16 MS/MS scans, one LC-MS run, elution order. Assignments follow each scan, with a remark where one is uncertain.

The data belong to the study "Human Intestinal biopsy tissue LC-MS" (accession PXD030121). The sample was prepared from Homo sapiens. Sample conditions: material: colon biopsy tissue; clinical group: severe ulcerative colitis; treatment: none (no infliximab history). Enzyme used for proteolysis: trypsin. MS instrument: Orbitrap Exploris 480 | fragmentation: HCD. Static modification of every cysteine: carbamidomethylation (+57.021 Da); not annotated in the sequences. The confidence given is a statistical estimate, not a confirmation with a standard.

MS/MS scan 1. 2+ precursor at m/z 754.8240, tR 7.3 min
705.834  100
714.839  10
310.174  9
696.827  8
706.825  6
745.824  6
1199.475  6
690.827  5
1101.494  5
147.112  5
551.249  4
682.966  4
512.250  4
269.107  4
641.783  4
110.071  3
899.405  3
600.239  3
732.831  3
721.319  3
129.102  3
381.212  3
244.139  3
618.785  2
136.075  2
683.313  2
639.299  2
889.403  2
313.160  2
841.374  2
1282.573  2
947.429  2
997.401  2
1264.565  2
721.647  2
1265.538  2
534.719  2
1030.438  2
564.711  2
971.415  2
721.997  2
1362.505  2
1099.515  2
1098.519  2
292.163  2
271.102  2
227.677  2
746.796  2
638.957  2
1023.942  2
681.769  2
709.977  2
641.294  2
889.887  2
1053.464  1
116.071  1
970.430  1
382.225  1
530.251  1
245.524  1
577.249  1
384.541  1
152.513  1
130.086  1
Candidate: RSS[+79.9663]KEEAEMAYK (strong, 90%); alternatively RS[+79.9663]SKEEAEMAYK (very weak, 5%)
The peaks do not settle the modification site.
Elemental formula: C59H98N17O25PS
Intensity explained: 63%
Taxon: Homo sapiens
Observed mass: 1507.633 Da
Order not shown by the fragments: R1-S2, K4-E5, E6-A7
Annotation, taking the likeliest candidate:
705.834,precursor-H3PO4²⁺
310.174,y2
745.824,precursor-H2O²⁺
1199.475,b10
1101.494,b10-H3PO4
147.112,y1
551.249,b10-H3PO4²⁺
512.250,y4
899.405,b8-H3PO4
600.239,b10²⁺
129.102,y1-H2O
381.212,y3
244.139,b2
136.075,imm(Y)
313.160,b3-H3PO4
841.374,y7
997.401,b8
1264.565,b11-H3PO4
1099.515,y9 13C
1098.519,y9
292.163,y2-H2O
681.769,b11²⁺
641.294,y5
130.086,y1-NH3

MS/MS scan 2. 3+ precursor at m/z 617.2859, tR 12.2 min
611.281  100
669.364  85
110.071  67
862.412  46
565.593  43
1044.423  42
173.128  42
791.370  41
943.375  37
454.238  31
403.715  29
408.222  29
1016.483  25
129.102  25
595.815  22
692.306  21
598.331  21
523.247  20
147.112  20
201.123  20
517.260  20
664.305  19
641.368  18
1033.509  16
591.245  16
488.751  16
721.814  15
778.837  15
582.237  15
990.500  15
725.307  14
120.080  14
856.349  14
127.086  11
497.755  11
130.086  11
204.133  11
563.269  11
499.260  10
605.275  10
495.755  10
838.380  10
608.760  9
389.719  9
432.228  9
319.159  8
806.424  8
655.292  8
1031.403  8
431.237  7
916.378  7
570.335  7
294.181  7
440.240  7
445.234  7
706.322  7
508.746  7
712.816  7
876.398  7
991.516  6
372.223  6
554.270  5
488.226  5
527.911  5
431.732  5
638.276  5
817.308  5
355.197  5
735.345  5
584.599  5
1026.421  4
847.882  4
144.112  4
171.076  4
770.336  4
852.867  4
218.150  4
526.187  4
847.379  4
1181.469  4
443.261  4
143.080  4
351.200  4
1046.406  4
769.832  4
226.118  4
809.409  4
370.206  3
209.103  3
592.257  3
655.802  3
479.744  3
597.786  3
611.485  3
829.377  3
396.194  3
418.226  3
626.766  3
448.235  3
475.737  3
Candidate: RAPSSVAHTSMSDN[+0.9840]GGFK (very strong, 99%)
Elemental formula: C76H120N24O28S
Intensity explained: 59%
Taxon: Homo sapiens
Observed mass: 1848.836 Da
Order not shown by the fragments: A2-S5
Annotation:
611.281,precursor-H2O³⁺
669.364,b7
110.071,imm(H)
1044.423,y10
943.375,y9
454.238,b9²⁺
403.715,b8²⁺
408.222,y4
129.102,y1-H2O
598.331,b6
523.247,y5
147.112,y1
664.305,b13²⁺
641.368,a7
591.245,y11²⁺
488.751,b10-H2O²⁺
721.814,b14²⁺
778.837,b16²⁺
582.237,y11-H2O²⁺
725.307,y7
120.080,imm(F)
856.349,y8
497.755,b10²⁺
130.086,y1-NH3
563.269,b11²⁺
499.260,b5
806.424,b8
655.292,b13-H2O²⁺
570.335,a6
294.181,y2
445.234,b9-H2O²⁺
712.816,b14-H2O²⁺
554.270,b11-H2O²⁺
638.276,y6
1026.421,y10-H2O
847.882,y17²⁺ 13C
770.336,b16-H2O²⁺ 13C
847.379,y17²⁺
1181.469,y11
351.200,y3
769.832,b16-H2O²⁺
209.103,internal-AH
597.786,b12-H2O²⁺
626.766,y12²⁺

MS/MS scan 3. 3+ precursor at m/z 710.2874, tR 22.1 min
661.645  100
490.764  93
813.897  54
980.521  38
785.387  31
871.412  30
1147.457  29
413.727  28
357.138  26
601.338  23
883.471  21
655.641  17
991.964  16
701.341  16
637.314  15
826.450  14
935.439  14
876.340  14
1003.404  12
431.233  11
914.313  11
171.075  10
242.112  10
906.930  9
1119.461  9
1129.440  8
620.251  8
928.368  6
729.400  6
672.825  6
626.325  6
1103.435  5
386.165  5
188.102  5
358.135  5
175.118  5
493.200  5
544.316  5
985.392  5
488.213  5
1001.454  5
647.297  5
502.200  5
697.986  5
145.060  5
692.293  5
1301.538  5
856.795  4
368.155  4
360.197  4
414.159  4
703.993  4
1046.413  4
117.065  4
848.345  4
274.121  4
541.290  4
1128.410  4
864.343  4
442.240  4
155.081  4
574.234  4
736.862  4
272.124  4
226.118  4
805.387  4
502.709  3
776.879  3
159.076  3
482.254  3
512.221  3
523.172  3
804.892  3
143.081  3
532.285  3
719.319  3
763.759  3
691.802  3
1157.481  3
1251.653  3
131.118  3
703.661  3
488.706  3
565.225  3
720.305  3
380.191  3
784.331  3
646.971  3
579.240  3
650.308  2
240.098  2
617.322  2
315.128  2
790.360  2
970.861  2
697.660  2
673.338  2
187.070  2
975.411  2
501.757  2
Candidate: LCQCSDNIDPNAVGNCNR with a sodium ion in place of a proton (+21.982 Da); the site is not settled (weak, 40%); alternatively another sequence or form (weak, 60%)
Observed mass: 2127.840 Da
Annotation:
620.251,y5
928.368,y16²⁺
175.118,y1
1001.454,y9
274.121,b2
1128.410,b9
864.343,y15²⁺
719.319,y6
784.331,y14²⁺
790.360,y7

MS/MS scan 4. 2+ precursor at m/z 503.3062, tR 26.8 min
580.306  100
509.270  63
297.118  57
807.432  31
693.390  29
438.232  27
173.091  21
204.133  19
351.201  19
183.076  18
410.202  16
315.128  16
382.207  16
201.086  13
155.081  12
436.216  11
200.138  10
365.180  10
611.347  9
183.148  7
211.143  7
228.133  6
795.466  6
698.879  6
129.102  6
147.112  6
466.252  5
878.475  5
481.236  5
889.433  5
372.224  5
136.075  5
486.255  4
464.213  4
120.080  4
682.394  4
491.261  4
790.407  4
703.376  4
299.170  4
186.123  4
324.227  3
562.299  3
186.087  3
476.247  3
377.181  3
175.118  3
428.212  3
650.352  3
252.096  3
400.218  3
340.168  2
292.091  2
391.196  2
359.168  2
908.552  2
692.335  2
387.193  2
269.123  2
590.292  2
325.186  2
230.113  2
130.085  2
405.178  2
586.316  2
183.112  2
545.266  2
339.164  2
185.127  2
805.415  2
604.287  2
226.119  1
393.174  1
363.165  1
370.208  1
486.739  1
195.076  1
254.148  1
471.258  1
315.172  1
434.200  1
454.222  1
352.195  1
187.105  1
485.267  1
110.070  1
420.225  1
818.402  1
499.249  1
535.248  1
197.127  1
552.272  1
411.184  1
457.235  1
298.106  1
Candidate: PLLAPAAPQK (moderate, 70%); alternatively another sequence or form (very weak, 30%)
Observed mass: 1004.598 Da
Annotation:
611.347,y6
183.148,a2
211.143,b2
795.466,y8
129.102,y1-H2O
147.112,y1
372.224,y3
324.227,b3
908.552,y9
130.085,y1-NH3

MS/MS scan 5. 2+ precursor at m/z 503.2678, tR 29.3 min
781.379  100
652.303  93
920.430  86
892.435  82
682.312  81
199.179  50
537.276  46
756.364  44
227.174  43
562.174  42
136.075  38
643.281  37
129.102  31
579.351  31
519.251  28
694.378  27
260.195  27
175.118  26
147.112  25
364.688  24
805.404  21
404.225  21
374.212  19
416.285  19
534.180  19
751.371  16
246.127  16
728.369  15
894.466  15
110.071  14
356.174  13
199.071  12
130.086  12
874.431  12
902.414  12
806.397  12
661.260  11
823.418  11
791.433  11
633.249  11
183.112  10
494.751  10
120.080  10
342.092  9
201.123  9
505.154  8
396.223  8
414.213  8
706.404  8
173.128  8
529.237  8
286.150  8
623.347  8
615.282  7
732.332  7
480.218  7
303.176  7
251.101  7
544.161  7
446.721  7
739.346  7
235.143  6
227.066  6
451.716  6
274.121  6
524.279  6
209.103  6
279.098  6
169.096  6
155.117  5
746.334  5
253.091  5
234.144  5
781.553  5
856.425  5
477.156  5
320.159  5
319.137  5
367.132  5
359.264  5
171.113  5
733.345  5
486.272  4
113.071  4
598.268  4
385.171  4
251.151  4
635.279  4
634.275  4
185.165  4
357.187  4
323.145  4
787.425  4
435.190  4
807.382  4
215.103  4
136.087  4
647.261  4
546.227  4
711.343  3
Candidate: LS[-18.0106]EDYGVLK (weak, 60%); alternatively LSE[-18.0106]DYGVLK (very weak, 30%)
The peaks do not settle the modification site.
Taxon: Homo sapiens
Observed mass: 1004.521 Da
Annotation, taking the likeliest candidate:
892.435,y8
136.075,imm(Y)
129.102,y1-H2O
579.351,y5
694.378,y6
260.195,y2
147.112,y1
805.404,y7-H2O
416.285,y4
130.086,y1-NH3
874.431,y8-H2O
806.397,y7-NH3
823.418,y7
183.112,b2
494.751,precursor-NH3²⁺
446.721,y8²⁺
155.117,a2
746.334,b7
477.156,internal-S[-18.0106]EDY
320.159,internal-YGV
359.264,y3
647.261,b6

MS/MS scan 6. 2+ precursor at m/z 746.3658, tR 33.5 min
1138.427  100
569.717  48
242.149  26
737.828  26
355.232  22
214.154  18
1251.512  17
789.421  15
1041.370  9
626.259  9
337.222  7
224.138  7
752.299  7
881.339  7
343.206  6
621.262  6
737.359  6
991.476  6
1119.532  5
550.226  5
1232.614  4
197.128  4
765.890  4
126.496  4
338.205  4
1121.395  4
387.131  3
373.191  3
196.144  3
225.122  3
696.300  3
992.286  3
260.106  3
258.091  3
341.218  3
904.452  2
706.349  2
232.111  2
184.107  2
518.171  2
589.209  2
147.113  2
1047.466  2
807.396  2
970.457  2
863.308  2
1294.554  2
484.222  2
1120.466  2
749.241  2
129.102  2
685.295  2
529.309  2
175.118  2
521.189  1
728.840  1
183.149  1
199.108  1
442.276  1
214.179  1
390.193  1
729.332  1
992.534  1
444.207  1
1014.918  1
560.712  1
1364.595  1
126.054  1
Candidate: QMLQSDPYSVPAR (strong, 90%)
Elemental formula: C64H102N18O21S
Intensity explained: 13%
Taxon: Homo sapiens
Observed mass: 1490.717 Da
Order not shown by the fragments: Q1-M2, P7-Y8, P11-A12
Annotation:
789.421,y7
343.206,y3
737.359,precursor-H2O²⁺
991.476,y9
1119.532,y10
1232.614,y11
373.191,b3
260.106,b2
904.452,y8
232.111,a2
484.222,b4-NH3
685.295,b6-H2O
529.309,y5
175.118,y1
442.276,y4
444.207,y8-NH3²⁺

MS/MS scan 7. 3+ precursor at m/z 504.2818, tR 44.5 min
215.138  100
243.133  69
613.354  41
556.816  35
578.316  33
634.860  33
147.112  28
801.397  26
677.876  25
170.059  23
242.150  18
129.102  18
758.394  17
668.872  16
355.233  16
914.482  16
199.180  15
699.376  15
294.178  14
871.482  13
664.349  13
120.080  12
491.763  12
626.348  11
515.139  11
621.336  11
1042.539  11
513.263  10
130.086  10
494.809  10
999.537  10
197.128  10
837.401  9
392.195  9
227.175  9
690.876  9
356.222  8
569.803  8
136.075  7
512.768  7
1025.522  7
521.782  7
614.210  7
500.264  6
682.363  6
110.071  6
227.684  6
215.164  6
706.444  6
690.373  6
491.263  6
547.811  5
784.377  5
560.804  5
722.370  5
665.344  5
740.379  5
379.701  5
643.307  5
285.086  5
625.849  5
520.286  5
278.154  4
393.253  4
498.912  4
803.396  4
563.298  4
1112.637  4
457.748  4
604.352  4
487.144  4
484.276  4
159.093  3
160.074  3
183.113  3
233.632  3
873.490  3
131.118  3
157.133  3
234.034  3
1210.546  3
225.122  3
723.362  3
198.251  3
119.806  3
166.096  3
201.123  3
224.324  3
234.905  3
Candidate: not identified
Observed mass: 1509.824 Da

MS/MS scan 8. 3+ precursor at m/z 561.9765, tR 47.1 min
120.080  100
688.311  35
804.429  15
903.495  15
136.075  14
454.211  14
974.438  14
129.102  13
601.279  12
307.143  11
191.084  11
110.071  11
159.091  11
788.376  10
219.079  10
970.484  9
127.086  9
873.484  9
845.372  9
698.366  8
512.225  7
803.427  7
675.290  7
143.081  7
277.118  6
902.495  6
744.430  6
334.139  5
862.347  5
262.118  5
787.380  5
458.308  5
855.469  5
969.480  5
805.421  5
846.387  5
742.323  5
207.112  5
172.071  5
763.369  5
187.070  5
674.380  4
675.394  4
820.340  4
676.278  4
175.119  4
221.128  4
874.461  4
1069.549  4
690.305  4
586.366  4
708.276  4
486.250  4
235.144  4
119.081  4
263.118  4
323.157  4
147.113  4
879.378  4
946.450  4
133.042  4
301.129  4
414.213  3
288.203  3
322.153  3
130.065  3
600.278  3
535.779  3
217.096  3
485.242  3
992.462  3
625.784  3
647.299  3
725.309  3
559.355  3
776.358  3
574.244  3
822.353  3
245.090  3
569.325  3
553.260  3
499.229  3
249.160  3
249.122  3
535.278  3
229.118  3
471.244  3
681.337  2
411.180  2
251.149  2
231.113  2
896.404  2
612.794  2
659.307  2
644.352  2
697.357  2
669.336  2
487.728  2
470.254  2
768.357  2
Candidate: AKPTNWIEGTQAVLR (strong, 85%); alternatively another sequence or form (very weak, 15%)
Elemental formula: C75H122N22O22
Intensity explained: 9%
Taxon: Homo sapiens
Observed mass: 1682.908 Da
Order not shown by the fragments: A1-W6, G9-T10, A12-V13
Annotation:
159.091,imm(W)
873.484,y8
698.366,b6
744.430,y7
458.308,y4
855.469,y8-H2O
175.119,y1
586.366,y5
288.203,y2
681.337,b6-NH3

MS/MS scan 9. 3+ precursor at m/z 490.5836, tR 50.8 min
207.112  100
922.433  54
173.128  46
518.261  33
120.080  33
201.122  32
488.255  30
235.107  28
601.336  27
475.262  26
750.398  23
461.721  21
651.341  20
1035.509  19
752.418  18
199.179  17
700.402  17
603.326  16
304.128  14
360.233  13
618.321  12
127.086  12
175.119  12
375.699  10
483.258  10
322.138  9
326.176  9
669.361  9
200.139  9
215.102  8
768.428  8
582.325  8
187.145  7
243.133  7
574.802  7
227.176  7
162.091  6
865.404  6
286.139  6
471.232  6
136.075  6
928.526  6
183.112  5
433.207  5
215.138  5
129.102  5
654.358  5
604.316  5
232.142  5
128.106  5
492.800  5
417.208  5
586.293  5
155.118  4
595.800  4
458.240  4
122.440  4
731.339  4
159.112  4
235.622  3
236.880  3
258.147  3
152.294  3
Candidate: SFSIIGDFQN[+0.9840]GKR (very strong, 99%)
Elemental formula: C65H100N18O21
Intensity explained: 66%
Taxon: Homo sapiens
Observed mass: 1468.729 Da
Order not shown by the fragments: S1-F2, G11-K12
Annotation:
207.112,a2
922.433,y8
173.128,internal-SI-CO
518.261,y9²⁺
120.080,imm(F)
201.122,internal-SI
235.107,b2
475.262,y4
750.398,y6
461.721,y8²⁺
1035.509,y9
199.179,internal-II-CO
603.326,y5
304.128,b3-H2O
360.233,y3
618.321,y11²⁺
175.119,y1
375.699,y6²⁺
322.138,b3
574.802,y10²⁺
227.176,internal-II
865.404,y7
286.139,internal-IGD
183.112,internal-SI-H2O
433.207,y7²⁺
417.208,b4-H2O
586.293,y5-NH3
458.240,y4-NH3

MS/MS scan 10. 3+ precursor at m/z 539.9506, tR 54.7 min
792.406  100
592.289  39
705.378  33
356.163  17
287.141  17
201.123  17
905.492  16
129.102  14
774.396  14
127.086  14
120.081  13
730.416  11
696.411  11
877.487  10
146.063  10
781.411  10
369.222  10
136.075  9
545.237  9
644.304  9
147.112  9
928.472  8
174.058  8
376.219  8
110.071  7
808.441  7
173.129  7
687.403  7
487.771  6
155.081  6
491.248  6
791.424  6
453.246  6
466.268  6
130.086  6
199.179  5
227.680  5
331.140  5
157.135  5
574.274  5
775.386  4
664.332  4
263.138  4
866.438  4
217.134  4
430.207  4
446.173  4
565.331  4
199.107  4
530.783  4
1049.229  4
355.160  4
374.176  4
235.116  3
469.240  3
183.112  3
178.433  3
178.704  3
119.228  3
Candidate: CAVVDVPFGGAK[+43.0058]AGVK (weak, 40%); alternatively another sequence or form (weak, 60%)
Observed mass: 1616.830 Da
Annotation:
129.102,y1-H2O
120.081,imm(F)
730.416,y8
877.487,y9
545.237,b5
644.304,b6
147.112,y1
487.771,y10²⁺
130.086,y1-NH3
331.140,b3
430.207,b4

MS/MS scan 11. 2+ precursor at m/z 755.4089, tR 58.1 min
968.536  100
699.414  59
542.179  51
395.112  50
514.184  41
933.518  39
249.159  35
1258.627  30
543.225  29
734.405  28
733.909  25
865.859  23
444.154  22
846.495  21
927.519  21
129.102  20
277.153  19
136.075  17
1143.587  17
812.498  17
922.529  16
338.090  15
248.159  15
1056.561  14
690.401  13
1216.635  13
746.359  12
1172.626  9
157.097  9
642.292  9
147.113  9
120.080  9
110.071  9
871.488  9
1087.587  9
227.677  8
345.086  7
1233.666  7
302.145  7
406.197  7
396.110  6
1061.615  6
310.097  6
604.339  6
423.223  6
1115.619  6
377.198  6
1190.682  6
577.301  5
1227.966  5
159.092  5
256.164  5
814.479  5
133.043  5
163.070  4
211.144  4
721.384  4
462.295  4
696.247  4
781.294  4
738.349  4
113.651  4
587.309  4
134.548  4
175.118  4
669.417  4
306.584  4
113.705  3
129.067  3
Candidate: YLEK[+43.0058]SGVLDTLTK (strong, 90%)
Elemental formula: C67H112N16O23
Intensity explained: 23%
Taxon: Homo sapiens
Observed mass: 1508.803 Da
Order not shown by the fragments: Y1-L2, G6-V7, T10-L11
Annotation:
933.518,b8
249.159,a2
846.495,y8
129.102,y1-H2O
277.153,b2
136.075,imm(Y)
248.159,y2
690.401,y6
1216.635,y11-NH3
147.113,y1
1087.587,y10-NH3
1233.666,y11
406.197,b3
577.301,b4
462.295,y4

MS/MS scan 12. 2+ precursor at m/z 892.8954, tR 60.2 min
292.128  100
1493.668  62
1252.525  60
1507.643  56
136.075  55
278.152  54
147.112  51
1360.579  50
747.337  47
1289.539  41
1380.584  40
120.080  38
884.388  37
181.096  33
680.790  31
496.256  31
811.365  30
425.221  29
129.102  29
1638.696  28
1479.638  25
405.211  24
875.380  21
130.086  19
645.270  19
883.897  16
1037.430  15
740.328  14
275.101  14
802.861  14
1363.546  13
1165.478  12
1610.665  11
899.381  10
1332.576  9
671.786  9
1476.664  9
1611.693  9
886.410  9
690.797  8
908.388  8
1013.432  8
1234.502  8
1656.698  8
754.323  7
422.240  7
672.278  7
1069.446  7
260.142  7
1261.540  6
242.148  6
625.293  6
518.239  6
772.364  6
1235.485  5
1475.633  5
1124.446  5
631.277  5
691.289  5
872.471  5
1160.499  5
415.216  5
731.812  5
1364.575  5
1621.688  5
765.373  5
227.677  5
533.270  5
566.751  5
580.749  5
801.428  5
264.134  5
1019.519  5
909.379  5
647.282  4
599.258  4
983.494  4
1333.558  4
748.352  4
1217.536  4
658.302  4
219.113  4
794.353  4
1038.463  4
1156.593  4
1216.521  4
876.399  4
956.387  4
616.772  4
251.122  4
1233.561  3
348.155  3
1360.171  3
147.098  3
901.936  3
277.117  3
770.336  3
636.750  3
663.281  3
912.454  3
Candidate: YQLQSQENFEAFMK with a sodium ion in place of a proton (+21.982 Da); the site is not settled (strong, 90%)
Taxon: Homo sapiens
Observed mass: 1783.776 Da
Annotation:
292.128,b2
1493.668,y12
1252.525,y10
1507.643,b12
136.075,imm(Y)
278.152,y2
147.112,y1
1360.579,b11
747.337,y12²⁺
1289.539,b10
1380.584,y11
120.080,imm(F)
884.388,precursor-NH3²⁺
496.256,y4
811.365,y13²⁺
425.221,y3
129.102,y1-H2O
1638.696,b13
1479.638,a12
405.211,b3
130.086,y1-NH3
883.897,precursor-H2O²⁺
1037.430,y8
275.101,b2-NH3
802.861,y13-NH3²⁺
1363.546,y11-NH3
1165.478,y9
899.381,b7
1332.576,a11
886.410,y7
690.797,y11²⁺
1013.432,b8
1234.502,y10-H2O
260.142,y2-H2O
1261.540,a10
242.148,internal-QL
625.293,y5
772.364,y6
1235.485,y10-NH3
1160.499,b9
533.270,b4
264.134,a2
748.352,b6
219.113,internal-AF
348.155,internal-FEA
277.117,internal-FE

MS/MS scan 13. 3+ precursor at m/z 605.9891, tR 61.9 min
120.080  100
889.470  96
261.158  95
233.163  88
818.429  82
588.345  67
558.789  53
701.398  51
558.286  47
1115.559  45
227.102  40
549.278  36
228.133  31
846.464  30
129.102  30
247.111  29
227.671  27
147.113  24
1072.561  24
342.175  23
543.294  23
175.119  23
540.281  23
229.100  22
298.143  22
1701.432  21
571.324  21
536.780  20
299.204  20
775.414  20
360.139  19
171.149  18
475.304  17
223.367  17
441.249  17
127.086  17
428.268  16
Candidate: IFVGGLNPEATEEK[+43.0058]IR (weak, 40%); alternatively another sequence or form (weak, 60%)
Observed mass: 1814.945 Da
Annotation:
120.080,imm(F)
889.470,y7
261.158,b2
233.163,a2
818.429,y6
588.345,y4
558.789,y9²⁺ 13C
701.398,b7
558.286,y9²⁺
1115.559,y9
227.102,internal-PE
549.278,y9-H2O²⁺
228.133,internal-LN
342.175,internal-GGLN
175.119,y1
571.324,y4-NH3
360.139,internal-TEE

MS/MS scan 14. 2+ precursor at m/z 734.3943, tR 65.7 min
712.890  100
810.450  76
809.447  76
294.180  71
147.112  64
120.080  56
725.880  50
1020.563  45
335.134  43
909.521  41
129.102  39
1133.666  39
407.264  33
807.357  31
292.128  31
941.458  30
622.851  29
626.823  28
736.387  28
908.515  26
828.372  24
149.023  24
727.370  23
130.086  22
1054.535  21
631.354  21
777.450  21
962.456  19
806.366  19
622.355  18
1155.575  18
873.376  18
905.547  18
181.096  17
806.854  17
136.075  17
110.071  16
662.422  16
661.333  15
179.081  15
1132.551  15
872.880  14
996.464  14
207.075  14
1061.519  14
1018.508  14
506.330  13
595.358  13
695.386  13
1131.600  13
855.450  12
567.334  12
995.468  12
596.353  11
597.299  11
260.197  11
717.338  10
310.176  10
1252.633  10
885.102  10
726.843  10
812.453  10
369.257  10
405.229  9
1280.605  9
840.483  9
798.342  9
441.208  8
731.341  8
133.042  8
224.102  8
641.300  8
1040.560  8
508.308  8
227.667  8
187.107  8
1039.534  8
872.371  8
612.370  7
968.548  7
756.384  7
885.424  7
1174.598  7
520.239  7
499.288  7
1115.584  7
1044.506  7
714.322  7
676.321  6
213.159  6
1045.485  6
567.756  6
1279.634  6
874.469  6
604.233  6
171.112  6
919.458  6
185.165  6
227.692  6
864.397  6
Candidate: [+43.0058]-YQLDKDGVVLFK (strong, 90%)
Elemental formula: C68H106N16O20
Intensity explained: 40%
Taxon: Homo sapiens
Observed mass: 1466.774 Da
Order not shown by the fragments: G7-V8
Annotation:
294.180,y2
147.112,y1
120.080,imm(F)
725.880,precursor-NH3²⁺
1020.563,y9
335.134,b2
129.102,y1-H2O
1133.666,y10
407.264,y3
622.851,y11-NH3²⁺
130.086,y1-NH3
631.354,y11²⁺
777.450,y7
962.456,b8
806.366,b6
622.355,y11-H2O²⁺
905.547,y8
136.075,imm(Y)
662.422,y6
661.333,b11²⁺
179.081,a1
207.075,b1
1061.519,b9
506.330,y4
567.334,y10²⁺
1174.598,b10
1044.506,b9-NH3

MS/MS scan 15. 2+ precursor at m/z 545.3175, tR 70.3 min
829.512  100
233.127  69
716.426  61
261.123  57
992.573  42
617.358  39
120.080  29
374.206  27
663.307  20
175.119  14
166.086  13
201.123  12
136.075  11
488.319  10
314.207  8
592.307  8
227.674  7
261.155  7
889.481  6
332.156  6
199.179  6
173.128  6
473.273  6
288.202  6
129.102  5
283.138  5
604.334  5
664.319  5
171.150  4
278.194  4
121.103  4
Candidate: PYLVELLSR (very strong, 99%)
Elemental formula: C51H84N12O14
Intensity explained: 77%
Taxon: Homo sapiens
Observed mass: 1088.620 Da
Order not shown by the fragments: L6-S8
Annotation:
829.512,y7
233.127,a2
716.426,y6
261.123,b2
992.573,y8
617.358,y5
374.206,b3
175.119,y1
201.123,internal-LS
136.075,imm(Y)
488.319,y4
314.207,internal-LLS
173.128,internal-LS-CO
473.273,b4

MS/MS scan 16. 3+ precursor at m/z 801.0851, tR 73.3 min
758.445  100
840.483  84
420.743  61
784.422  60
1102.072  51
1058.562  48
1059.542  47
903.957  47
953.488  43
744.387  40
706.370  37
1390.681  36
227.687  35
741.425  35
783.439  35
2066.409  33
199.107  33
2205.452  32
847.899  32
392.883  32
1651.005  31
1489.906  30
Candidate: TPSPLVLEGTIEQSSPPLSPTTK with a sodium ion in place of a proton (+21.982 Da) (unlocalised) (weak, 40%); alternatively another sequence or form (weak, 60%)
Observed mass: 2400.233 Da
Annotation:
840.483,y8
420.743,y8²⁺
1102.072,y21²⁺
1058.562,y20²⁺
903.957,y17²⁺
953.488,y18²⁺
199.107,b2